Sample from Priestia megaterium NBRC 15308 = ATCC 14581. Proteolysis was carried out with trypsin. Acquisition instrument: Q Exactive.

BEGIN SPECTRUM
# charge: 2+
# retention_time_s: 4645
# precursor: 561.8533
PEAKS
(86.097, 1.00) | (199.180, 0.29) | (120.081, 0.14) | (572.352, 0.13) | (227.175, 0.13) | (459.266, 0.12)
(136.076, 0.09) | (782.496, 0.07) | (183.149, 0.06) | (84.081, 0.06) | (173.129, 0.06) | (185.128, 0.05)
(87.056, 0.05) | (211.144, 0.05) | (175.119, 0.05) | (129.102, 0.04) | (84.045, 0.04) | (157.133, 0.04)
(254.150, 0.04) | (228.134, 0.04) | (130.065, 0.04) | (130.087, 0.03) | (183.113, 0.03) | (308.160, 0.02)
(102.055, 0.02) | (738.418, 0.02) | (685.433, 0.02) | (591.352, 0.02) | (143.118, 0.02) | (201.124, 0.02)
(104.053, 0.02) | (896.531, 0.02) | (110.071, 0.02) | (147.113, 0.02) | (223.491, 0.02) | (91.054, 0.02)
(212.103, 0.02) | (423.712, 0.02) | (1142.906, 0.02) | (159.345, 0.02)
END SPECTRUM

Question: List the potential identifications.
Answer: {"ILNPLIGLNR": 0.99}

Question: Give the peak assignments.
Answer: [(86.097, "L/I immonium"), (87.056, "N immonium"), (175.119, "y1"), (183.149, "internal-PL-CO"), (199.180, "a2"), (211.144, "internal-PL"), (212.103, "internal-NP"), (227.175, "b2"), (228.134, "internal-LN"), (459.266, "y4"), (572.352, "y5"), (685.433, "y6"), (782.496, "y7"), (896.531, "y8")]

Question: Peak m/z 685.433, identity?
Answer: The peak at m/z 685.433 is assigned to y6, which represents the last 6 residues (LIGLNR), charge 1+.